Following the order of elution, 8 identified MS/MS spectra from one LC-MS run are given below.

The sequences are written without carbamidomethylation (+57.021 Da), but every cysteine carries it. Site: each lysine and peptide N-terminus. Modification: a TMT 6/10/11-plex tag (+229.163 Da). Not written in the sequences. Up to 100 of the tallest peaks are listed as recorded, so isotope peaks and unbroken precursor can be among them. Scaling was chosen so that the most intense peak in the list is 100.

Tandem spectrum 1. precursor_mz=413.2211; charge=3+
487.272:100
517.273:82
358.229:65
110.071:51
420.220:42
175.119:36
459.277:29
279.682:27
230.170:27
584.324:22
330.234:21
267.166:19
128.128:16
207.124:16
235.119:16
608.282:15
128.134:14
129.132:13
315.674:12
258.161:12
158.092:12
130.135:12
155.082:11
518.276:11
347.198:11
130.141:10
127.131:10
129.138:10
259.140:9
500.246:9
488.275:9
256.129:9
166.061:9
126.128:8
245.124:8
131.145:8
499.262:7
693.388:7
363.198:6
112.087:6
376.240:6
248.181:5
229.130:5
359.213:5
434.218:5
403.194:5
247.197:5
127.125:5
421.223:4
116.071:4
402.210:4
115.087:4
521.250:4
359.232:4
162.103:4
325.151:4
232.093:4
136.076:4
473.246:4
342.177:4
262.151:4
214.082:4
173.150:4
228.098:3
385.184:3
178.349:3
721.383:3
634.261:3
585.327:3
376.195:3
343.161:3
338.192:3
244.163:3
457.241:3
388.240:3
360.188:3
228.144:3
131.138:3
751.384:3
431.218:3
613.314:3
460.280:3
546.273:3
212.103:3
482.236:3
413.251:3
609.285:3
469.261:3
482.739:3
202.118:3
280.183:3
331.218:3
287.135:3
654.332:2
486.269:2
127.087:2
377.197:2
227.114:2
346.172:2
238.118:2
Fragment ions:
m/z 175.119: y1
m/z 262.151: y2
m/z 363.198: y3
m/z 420.220: y4
m/z 517.273: y5
m/z 259.140: y5^2+
m/z 654.332: y6
m/z 751.384: y7
m/z 376.195: y7^2+
m/z 358.229: b1
m/z 487.272: b2
m/z 584.324: b3
m/z 721.383: b4
m/z 158.092: y1-NH3
m/z 245.124: y2-NH3
m/z 346.172: y3-NH3
m/z 402.210: y4-H2O
m/z 403.194: y4-NH3
m/z 499.262: y5-H2O
m/z 500.246: y5-NH3
m/z 469.261: b2-H2O
m/z 330.234: a1
m/z 459.277: a2
m/z 693.388: a4
m/z 127.087: int PG-CO
m/z 155.082: int PG
m/z 207.124: int PH-CO
m/z 235.119: int PH
m/z 238.118: int PGT-H2O
m/z 256.129: int PGT
m/z 343.161: int PGTS
m/z 110.071: imm H
m/z 112.087: imm R-NH3
m/z 230.170: cleaved tag
m/z 126.128: tag reporter
m/z 127.125: tag reporter
m/z 127.131: tag reporter
m/z 128.128: tag reporter
m/z 128.134: tag reporter
m/z 129.132: tag reporter
m/z 129.138: tag reporter
m/z 130.135: tag reporter
m/z 130.141: tag reporter
m/z 131.138: tag reporter
m/z 131.145: tag reporter
m/z 359.232: b1 isotope
m/z 421.223: y4 isotope
m/z 460.280: a2 isotope
m/z 488.275: b2 isotope
m/z 518.276: y5 isotope
m/z 585.327: b3 isotope
Sequence: QEPHPGTSR
Certainty: 0.99
Mods: only the fixed ones | Molecular formula: C49[13C]4H85N16[15N]O17 | Precursor error: +0.1 ppm | Intensity explained: 75% | Precursor neutral mass: 1236.641 Da

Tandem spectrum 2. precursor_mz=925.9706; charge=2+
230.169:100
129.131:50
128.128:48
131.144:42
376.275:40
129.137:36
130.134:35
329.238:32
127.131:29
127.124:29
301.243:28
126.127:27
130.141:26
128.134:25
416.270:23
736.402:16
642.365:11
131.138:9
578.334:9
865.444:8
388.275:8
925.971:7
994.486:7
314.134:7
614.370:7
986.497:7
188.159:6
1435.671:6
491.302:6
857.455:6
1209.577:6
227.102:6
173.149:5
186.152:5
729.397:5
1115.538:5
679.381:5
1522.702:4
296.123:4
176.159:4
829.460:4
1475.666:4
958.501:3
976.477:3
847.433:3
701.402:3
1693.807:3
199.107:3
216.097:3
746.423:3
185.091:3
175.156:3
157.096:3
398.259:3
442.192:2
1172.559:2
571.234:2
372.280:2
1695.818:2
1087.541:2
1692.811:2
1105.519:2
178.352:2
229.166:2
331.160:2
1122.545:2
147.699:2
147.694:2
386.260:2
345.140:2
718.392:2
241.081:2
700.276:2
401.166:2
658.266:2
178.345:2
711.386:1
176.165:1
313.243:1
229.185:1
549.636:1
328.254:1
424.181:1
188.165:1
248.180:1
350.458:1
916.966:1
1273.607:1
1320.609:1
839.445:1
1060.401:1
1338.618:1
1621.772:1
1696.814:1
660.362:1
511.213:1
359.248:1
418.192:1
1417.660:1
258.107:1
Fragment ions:
m/z 376.275: y1
m/z 491.302: y2
m/z 578.334: y3
m/z 679.381: y4
m/z 736.402: y5
m/z 865.444: y6
m/z 994.486: y7
m/z 1122.545: y8
m/z 1209.577: y9
m/z 1338.618: y10
m/z 1435.671: y11
m/z 1522.702: y12
m/z 329.238: b1
m/z 416.270: b2
m/z 642.365: b4
m/z 729.397: b5
m/z 857.455: b6
m/z 986.497: b7
m/z 1115.538: b8
m/z 1172.559: b9
m/z 1273.607: b10
m/z 1475.666: b12
m/z 359.248: y1-NH3
m/z 718.392: y5-H2O
m/z 847.433: y6-H2O
m/z 976.477: y7-H2O
m/z 1105.519: y8-NH3
m/z 1320.609: y10-H2O
m/z 1417.660: y11-H2O
m/z 398.259: b2-H2O
m/z 711.386: b5-H2O
m/z 839.445: b6-H2O
m/z 301.243: a1
m/z 388.275: a2
m/z 614.370: a4
m/z 701.402: a5
m/z 829.460: a6
m/z 958.501: a7
m/z 1087.541: a8
m/z 916.966: precursor-H2O^2+
m/z 925.971: precursor^2+
m/z 157.096: int SP-CO
m/z 185.091: int SP
m/z 199.107: int PE-CO
m/z 216.097: int SQ
m/z 227.102: int PE
m/z 258.107: int QE
m/z 296.123: int SPE-H2O
m/z 314.134: int SPE
m/z 345.140: int ESQ
m/z 401.166: int SPES
m/z 442.192: int PESQ
m/z 571.234: int PESQE
m/z 700.276: int PESQEE
m/z 230.169: cleaved tag
m/z 126.127: tag reporter
m/z 127.124: tag reporter
m/z 127.131: tag reporter
m/z 128.128: tag reporter
m/z 128.134: tag reporter
m/z 129.131: tag reporter
m/z 129.137: tag reporter
m/z 130.134: tag reporter
m/z 130.141: tag reporter
m/z 131.138: tag reporter
m/z 131.144: tag reporter
Sequence: VSPESQEEGTSDK
Certainty: 0.99
Mods: only the fixed ones | Molecular formula: C71[13C]8H129N17[15N]2O31 | Precursor error: -2.4 ppm | Intensity explained: 92% | Precursor neutral mass: 1849.927 Da

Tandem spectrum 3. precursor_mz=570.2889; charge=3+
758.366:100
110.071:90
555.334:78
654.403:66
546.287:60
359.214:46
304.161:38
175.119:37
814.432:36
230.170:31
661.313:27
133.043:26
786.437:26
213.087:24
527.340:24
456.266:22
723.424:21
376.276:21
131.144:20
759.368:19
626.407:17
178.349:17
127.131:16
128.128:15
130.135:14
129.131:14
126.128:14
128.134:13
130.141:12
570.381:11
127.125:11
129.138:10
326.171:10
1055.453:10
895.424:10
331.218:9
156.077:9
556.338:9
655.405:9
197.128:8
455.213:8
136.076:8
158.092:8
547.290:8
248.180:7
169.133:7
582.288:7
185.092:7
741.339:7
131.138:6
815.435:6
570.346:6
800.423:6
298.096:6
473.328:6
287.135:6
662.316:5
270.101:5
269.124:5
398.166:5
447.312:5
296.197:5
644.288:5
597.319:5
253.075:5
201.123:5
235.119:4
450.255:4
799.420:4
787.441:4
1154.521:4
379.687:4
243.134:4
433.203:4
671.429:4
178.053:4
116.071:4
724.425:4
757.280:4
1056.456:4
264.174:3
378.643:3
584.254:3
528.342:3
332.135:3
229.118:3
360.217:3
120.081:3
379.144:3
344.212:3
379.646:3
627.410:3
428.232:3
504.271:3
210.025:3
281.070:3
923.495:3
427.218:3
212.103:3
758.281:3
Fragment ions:
m/z 175.119: y1
m/z 304.161: y2
m/z 433.203: y3
m/z 546.287: y4
m/z 661.313: y5
m/z 758.366: y6
m/z 379.687: y6^2+
m/z 895.424: y7
m/z 1055.453: y8
m/z 1154.521: y9
m/z 359.214: b1
m/z 456.266: b2
m/z 555.334: b3
m/z 654.403: b4
m/z 814.432: b5
m/z 582.288: b8^2+
m/z 158.092: y1-NH3
m/z 287.135: y2-NH3
m/z 644.288: y5-NH3
m/z 741.339: y6-NH3
m/z 331.218: a1
m/z 527.340: a3
m/z 626.407: a4
m/z 786.437: a5
m/z 169.133: int PV-CO
m/z 185.092: int PD-CO
m/z 197.128: int PV
m/z 201.123: int DL-CO
m/z 213.087: int PD
m/z 229.118: int DL
m/z 235.119: int HP
m/z 243.134: int LE
m/z 270.101: int CH-CO
m/z 296.197: int PVV
m/z 298.096: int CH
m/z 326.171: int PDL
m/z 455.213: int PDLE
m/z 584.254: int PDLEE
m/z 110.071: imm H
m/z 133.043: imm C(cam)
m/z 230.170: cleaved tag
m/z 126.128: tag reporter
m/z 127.125: tag reporter
m/z 127.131: tag reporter
m/z 128.128: tag reporter
m/z 128.134: tag reporter
m/z 129.131: tag reporter
m/z 129.138: tag reporter
m/z 130.135: tag reporter
m/z 130.141: tag reporter
m/z 131.138: tag reporter
m/z 131.144: tag reporter
m/z 360.217: b1 isotope
m/z 528.342: a3 isotope
m/z 547.290: y4 isotope
m/z 556.338: b3 isotope
m/z 627.410: a4 isotope
m/z 655.405: b4 isotope
m/z 662.316: y5 isotope
m/z 759.368: y6 isotope
m/z 787.441: a5 isotope
m/z 815.435: b5 isotope
m/z 1056.456: y8 isotope
Sequence: EPVVCHPDLEER
Certainty: 0.99
Mods: only the fixed ones | Molecular formula: C70[13C]4H118N19[15N]O24S | Precursor error: -0.3 ppm | Intensity explained: 84% | Precursor neutral mass: 1707.845 Da

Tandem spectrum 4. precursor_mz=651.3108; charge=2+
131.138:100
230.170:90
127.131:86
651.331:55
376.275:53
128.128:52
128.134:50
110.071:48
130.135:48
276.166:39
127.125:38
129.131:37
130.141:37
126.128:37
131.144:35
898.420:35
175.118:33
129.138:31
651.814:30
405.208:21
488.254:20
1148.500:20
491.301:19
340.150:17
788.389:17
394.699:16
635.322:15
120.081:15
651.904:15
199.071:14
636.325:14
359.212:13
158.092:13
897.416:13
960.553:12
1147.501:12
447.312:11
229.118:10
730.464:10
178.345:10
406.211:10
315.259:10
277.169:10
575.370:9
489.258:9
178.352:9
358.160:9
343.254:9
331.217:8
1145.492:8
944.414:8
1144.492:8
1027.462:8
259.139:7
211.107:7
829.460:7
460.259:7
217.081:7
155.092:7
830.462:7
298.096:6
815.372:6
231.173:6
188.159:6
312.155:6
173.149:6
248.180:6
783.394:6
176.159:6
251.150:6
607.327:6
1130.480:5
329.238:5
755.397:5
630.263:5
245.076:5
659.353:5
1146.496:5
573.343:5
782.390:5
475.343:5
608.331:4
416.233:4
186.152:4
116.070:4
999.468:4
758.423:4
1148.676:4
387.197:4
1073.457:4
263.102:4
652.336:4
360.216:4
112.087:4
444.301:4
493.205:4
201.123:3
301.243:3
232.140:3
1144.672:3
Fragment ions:
m/z 175.118: y1
m/z 276.166: y2
m/z 405.208: y3
m/z 359.212: b1
m/z 488.254: b2
m/z 635.322: b3
m/z 782.390: b4
m/z 897.416: b5
m/z 158.092: y1-NH3
m/z 259.139: y2-NH3
m/z 387.197: y3-H2O
m/z 331.217: a1
m/z 460.259: a2
m/z 607.327: a3
m/z 112.087: imm R-NH3
m/z 120.081: imm F
m/z 230.170: cleaved tag
m/z 126.128: tag reporter
m/z 127.125: tag reporter
m/z 127.131: tag reporter
m/z 128.128: tag reporter
m/z 128.134: tag reporter
m/z 129.131: tag reporter
m/z 129.138: tag reporter
m/z 130.135: tag reporter
m/z 130.141: tag reporter
m/z 131.138: tag reporter
m/z 131.144: tag reporter
m/z 231.173: cleaved tag isotope
m/z 277.169: y2 isotope
m/z 360.216: b1 isotope
m/z 406.211: y3 isotope
m/z 489.258: b2 isotope
m/z 608.331: a3 isotope
Sequence: EEFFDETR
Certainty: 0.99
Mods: only the fixed ones | Molecular formula: C55[13C]4H85N12[15N]O20 | Precursor error: -5.2 ppm | Intensity explained: 57% | Precursor neutral mass: 1300.607 Da

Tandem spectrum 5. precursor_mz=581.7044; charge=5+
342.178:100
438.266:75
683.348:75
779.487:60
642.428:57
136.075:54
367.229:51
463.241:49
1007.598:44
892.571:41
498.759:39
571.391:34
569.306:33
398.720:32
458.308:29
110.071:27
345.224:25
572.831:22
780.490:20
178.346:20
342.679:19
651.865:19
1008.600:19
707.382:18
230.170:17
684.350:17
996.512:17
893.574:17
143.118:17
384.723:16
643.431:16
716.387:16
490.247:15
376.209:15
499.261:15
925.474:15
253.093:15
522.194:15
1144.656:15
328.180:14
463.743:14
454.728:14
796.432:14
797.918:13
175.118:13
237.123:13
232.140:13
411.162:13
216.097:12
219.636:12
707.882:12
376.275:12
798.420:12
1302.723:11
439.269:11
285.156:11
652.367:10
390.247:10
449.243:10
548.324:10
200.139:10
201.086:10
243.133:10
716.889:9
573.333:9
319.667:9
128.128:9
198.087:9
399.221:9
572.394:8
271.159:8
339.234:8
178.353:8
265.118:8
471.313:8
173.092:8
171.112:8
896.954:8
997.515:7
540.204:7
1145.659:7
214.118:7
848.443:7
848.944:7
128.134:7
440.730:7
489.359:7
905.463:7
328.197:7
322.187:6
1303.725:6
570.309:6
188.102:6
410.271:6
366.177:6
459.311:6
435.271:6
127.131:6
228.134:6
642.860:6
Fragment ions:
m/z 175.118: y1
m/z 232.140: y2
m/z 345.224: y3
m/z 458.308: y4
m/z 571.391: y5
m/z 642.428: y6
m/z 779.487: y7
m/z 390.247: y7^2+
m/z 892.571: y8
m/z 1007.598: y9
m/z 1144.656: y10
m/z 572.831: y10^2+
m/z 1302.723: y12
m/z 651.865: y12^2+
m/z 716.387: y13^2+
m/z 797.918: y14^2+
m/z 848.443: y15^2+
m/z 905.463: y16^2+
m/z 367.229: b1
m/z 438.266: b2
m/z 219.636: b2^2+
m/z 569.306: b3
m/z 285.156: b3^2+
m/z 683.348: b4
m/z 342.178: b4^2+
m/z 796.432: b5
m/z 398.720: b5^2+
m/z 925.474: b6
m/z 463.241: b6^2+
m/z 996.512: b7
m/z 498.759: b7^2+
m/z 328.197: y3-NH3
m/z 642.860: y12-H2O^2+
m/z 707.382: y13-H2O^2+
m/z 896.954: y16-NH3^2+
m/z 454.728: b6-NH3^2+
m/z 490.247: b7-NH3^2+
m/z 339.234: a1
m/z 410.271: a2
m/z 143.118: int AV-CO
m/z 171.112: int AV
m/z 173.092: int EA-CO
m/z 188.102: int NT-CO
m/z 198.087: int NT-H2O
m/z 200.139: int NL-CO
m/z 201.086: int EA
m/z 214.118: int VN
m/z 216.097: int NT
m/z 228.134: int NL
m/z 237.123: int TY-CO
m/z 243.133: int LE
m/z 253.093: int HD
m/z 265.118: int TY
m/z 322.187: int IHA
m/z 366.177: int HDI
m/z 411.162: int GTHD
m/z 435.271: int IHAL
m/z 110.071: imm H
m/z 136.075: imm Y
m/z 230.170: cleaved tag
m/z 127.131: tag reporter
m/z 128.128: tag reporter
m/z 128.134: tag reporter
m/z 342.679: b4^2+ isotope
m/z 399.221: b5^2+ isotope
m/z 439.269: b2 isotope
m/z 459.311: y4 isotope
m/z 463.743: b6^2+ isotope
m/z 499.261: b7^2+ isotope
m/z 570.309: b3 isotope
m/z 572.394: y5 isotope
m/z 573.333: y10^2+ isotope
m/z 643.431: y6 isotope
m/z 652.367: y12^2+ isotope
m/z 684.350: b4 isotope
m/z 707.882: y13-H2O^2+ isotope
m/z 716.889: y13^2+ isotope
m/z 780.490: y7 isotope
m/z 798.420: y14^2+ isotope
m/z 848.944: y15^2+ isotope
m/z 893.574: y8 isotope
m/z 997.515: b7 isotope
m/z 1008.600: y9 isotope
m/z 1145.659: y10 isotope
m/z 1303.725: y12 isotope
Sequence: HAMNLEAVNTYEGTHDIHALILGR
Certainty: 0.99
Mods: only the fixed ones | Molecular formula: C124[13C]4H203N36[15N]O38S | Precursor error: -2.0 ppm | Intensity explained: 90% | Precursor neutral mass: 2903.486 Da

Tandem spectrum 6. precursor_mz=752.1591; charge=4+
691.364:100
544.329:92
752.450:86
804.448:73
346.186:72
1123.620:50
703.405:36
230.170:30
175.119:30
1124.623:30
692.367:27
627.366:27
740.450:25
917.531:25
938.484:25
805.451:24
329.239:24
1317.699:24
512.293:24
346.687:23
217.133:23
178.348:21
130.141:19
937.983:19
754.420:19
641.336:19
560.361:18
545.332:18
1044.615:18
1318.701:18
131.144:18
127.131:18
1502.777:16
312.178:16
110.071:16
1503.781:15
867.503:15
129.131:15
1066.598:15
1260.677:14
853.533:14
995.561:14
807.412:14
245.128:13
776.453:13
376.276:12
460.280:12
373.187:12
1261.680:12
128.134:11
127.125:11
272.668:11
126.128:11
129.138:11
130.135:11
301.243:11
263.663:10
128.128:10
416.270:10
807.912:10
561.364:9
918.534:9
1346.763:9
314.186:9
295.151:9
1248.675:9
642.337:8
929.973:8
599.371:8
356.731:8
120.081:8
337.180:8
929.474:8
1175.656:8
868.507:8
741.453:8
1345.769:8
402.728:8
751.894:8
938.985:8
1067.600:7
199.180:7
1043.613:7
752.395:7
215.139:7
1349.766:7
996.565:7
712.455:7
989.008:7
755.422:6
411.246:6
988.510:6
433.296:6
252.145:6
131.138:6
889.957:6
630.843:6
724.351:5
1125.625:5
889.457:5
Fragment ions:
m/z 175.119: y1
m/z 312.178: y2
m/z 411.246: y3
m/z 512.293: y4
m/z 641.336: y5
m/z 754.420: y6
m/z 252.145: y6^3+
m/z 867.503: y7
m/z 995.561: y8
m/z 1066.598: y9
m/z 1123.620: y10
m/z 1260.677: y11
m/z 630.843: y11^2+
m/z 1317.699: y12
m/z 1502.777: y14
m/z 889.457: y16^2+
m/z 937.983: y17^2+
m/z 988.510: y18^2+
m/z 329.239: b1
m/z 416.270: b2
m/z 544.329: b3
m/z 691.364: b4
m/z 804.448: b5
m/z 917.531: b6
m/z 295.151: y2-NH3
m/z 807.412: y15-NH3^2+
m/z 929.474: y17-NH3^2+
m/z 627.366: b4-CH4SO
m/z 740.450: b5-CH4SO
m/z 853.533: b6-CH4SO
m/z 301.243: a1
m/z 776.453: a5
m/z 215.139: int LT
m/z 217.133: int PF-CO
m/z 245.128: int PF
m/z 373.187: int PFQ
m/z 110.071: imm H
m/z 120.081: imm F
m/z 230.170: cleaved tag
m/z 126.128: tag reporter
m/z 127.125: tag reporter
m/z 127.131: tag reporter
m/z 128.128: tag reporter
m/z 128.134: tag reporter
m/z 129.131: tag reporter
m/z 129.138: tag reporter
m/z 130.135: tag reporter
m/z 130.141: tag reporter
m/z 131.138: tag reporter
m/z 131.144: tag reporter
m/z 545.332: b3 isotope
m/z 642.337: y5 isotope
m/z 692.367: b4 isotope
m/z 741.453: b5-CH4SO isotope
m/z 755.422: y6 isotope
m/z 805.451: b5 isotope
m/z 807.912: y15-NH3^2+ isotope
m/z 868.507: y7 isotope
m/z 889.957: y16^2+ isotope
m/z 918.534: b6 isotope
m/z 929.973: y17-NH3^2+ isotope
m/z 938.484: y17^2+ isotope
m/z 938.985: y17^2+ 2nd isotope
m/z 989.008: y18^2+ isotope
m/z 996.565: y8 isotope
m/z 1067.600: y9 isotope
m/z 1124.623: y10 isotope
m/z 1125.625: y10 2nd isotope
m/z 1261.680: y11 isotope
m/z 1318.701: y12 isotope
m/z 1503.781: y14 isotope
Sequence: VSQM[Oxidation]LILTPFQGQGHGAQLLETVHR
Certainty: 0.99
Mods: oxidation on M4 | Molecular formula: C130[13C]4H218N37[15N]O38S | Precursor error: -1.5 ppm | Intensity explained: 73% | Precursor neutral mass: 3004.607 Da

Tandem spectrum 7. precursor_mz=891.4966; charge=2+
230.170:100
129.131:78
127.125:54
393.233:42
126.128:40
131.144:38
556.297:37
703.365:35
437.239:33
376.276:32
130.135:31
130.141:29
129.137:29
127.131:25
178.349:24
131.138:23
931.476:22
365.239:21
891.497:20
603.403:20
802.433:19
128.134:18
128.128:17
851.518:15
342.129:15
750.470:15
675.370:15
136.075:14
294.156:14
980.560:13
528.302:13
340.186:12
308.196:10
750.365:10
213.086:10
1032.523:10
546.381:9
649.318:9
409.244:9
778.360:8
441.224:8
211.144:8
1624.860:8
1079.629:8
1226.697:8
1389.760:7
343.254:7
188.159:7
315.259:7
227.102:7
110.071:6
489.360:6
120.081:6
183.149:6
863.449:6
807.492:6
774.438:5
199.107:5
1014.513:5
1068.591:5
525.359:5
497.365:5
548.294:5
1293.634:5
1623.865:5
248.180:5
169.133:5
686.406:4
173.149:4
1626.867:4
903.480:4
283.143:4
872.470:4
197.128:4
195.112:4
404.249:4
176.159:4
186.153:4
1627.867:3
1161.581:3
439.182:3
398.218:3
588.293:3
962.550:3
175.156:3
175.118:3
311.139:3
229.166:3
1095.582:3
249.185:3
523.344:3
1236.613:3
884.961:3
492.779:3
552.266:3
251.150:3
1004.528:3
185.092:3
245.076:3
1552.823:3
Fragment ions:
m/z 376.276: y1
m/z 489.360: y2
m/z 546.381: y3
m/z 603.403: y4
m/z 750.470: y5
m/z 851.518: y6
m/z 980.560: y7
m/z 1079.629: y8
m/z 1226.697: y9
m/z 1389.760: y10
m/z 393.233: b1
m/z 556.297: b2
m/z 703.365: b3
m/z 802.433: b4
m/z 931.476: b5
m/z 1032.523: b6
m/z 1236.613: b8
m/z 1293.634: b9
m/z 962.550: y7-H2O
m/z 1014.513: b6-H2O
m/z 1161.581: b7-H2O
m/z 365.239: a1
m/z 528.302: a2
m/z 675.370: a3
m/z 774.438: a4
m/z 903.480: a5
m/z 1004.528: a6
m/z 891.497: precursor^2+
m/z 283.143: int YF-CO
m/z 311.139: int YF
m/z 120.081: imm F
m/z 136.075: imm Y
m/z 230.170: cleaved tag
m/z 126.128: tag reporter
m/z 127.125: tag reporter
m/z 127.131: tag reporter
m/z 128.128: tag reporter
m/z 128.134: tag reporter
m/z 129.131: tag reporter
m/z 129.137: tag reporter
m/z 130.135: tag reporter
m/z 130.141: tag reporter
m/z 131.138: tag reporter
m/z 131.144: tag reporter
Sequence: YYFVETFGGLK
Certainty: 0.99
Mods: only the fixed ones | Molecular formula: C82[13C]8H130N14[15N]2O21 | Precursor error: -1.1 ppm | Intensity explained: 72% | Precursor neutral mass: 1780.979 Da

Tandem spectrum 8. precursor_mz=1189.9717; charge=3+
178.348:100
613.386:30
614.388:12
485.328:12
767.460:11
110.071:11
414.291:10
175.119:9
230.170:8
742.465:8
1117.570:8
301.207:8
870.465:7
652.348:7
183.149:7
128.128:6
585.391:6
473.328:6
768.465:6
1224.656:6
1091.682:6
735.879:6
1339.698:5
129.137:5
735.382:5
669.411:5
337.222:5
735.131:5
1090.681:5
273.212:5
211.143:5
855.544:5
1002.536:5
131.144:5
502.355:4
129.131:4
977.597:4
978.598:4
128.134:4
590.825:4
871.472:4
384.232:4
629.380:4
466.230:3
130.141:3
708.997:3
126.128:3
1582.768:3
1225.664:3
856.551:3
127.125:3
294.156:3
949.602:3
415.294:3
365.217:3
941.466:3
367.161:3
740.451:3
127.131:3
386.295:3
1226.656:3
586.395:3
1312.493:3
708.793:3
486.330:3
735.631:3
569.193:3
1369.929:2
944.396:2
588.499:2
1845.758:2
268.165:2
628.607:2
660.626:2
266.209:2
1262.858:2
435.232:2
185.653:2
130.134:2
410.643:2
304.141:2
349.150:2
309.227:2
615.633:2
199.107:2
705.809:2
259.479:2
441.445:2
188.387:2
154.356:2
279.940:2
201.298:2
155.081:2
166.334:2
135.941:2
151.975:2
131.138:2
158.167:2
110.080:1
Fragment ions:
m/z 175.119: y1
m/z 870.465: y8
m/z 1224.656: y12
m/z 1582.768: y15
m/z 301.207: b1
m/z 414.291: b2
m/z 485.328: b3
m/z 613.386: b4
m/z 767.460: b6
m/z 977.597: b8
m/z 1090.681: b9
m/z 273.212: a1
m/z 386.295: a2
m/z 585.391: a4
m/z 949.602: a8
m/z 268.165: int GPI
m/z 349.150: int NSF
m/z 365.217: int PGPI
m/z 435.232: int LPSH
m/z 110.071: imm H
m/z 230.170: cleaved tag
m/z 126.128: tag reporter
m/z 127.125: tag reporter
m/z 127.131: tag reporter
m/z 128.128: tag reporter
m/z 128.134: tag reporter
m/z 129.131: tag reporter
m/z 129.137: tag reporter
m/z 130.134: tag reporter
m/z 130.141: tag reporter
m/z 131.138: tag reporter
m/z 131.144: tag reporter
m/z 415.294: b2 isotope
m/z 486.330: b3 isotope
m/z 586.395: a4 isotope
m/z 614.388: b4 isotope
m/z 768.465: b6 isotope
m/z 871.472: y8 isotope
m/z 978.598: b8 isotope
m/z 1091.682: b9 isotope
m/z 1225.664: y12 isotope
Sequence: AIAQPGPILPSHLNSFIDENPSGLPIGEALDR
Certainty: 0.90
Mods: only the fixed ones | Molecular formula: C157[13C]4H256N41[15N]O49 | Precursor error: -0.1 ppm | Intensity explained: 45% | Precursor neutral mass: 3566.893 Da

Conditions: Species listed for the study: Homo sapiens and Mus musculus. Recorded for this sample: material: patient-derived xenograft tumor; clinical group: ER-positive breast cancer; fraction: 05. Proteins were digested with trypsin. Instrument: LTQ Orbitrap, HCD.